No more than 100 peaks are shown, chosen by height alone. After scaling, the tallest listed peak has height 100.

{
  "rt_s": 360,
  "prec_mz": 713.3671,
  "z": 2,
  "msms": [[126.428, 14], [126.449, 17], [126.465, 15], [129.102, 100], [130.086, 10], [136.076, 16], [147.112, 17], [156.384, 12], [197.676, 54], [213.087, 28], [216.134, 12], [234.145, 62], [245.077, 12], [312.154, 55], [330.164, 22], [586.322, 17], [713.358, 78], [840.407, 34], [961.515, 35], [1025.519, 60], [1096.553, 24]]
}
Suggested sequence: ETVAGKSSM(+15.99)TALSK (0.90)
Chemical formula: C58H104N16O23S
Mass error: +1.1 ppm
Backbone bonds with an ion: 5 of 13
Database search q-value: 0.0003
Protein match: Elongation factor 2 (SMACR_00852, A0A8S9A7J5)
Location: 566-579
Protein's organism: Sordaria macrospora
Measured neutral mass: 1424.720 Da
Order not fixed by the main ion series: E1-V3, G5-K6, S7-L12
Fragment matches: y1-18 (129.102) | y1-17 (130.086) | y1 (147.112) | b2-18 (213.087) | y2-18 (216.134) | y2 (234.145) | b3-18 (312.154) | b3 (330.164) | b6 (586.322) | precursor^2 (713.358) | y8 (840.407) | y10 (1025.519) | y11 (1096.553)

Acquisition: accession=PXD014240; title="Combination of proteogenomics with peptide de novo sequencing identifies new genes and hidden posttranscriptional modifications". The sample material stems from Sordaria macrospora. Protein digestion was performed with trypsin.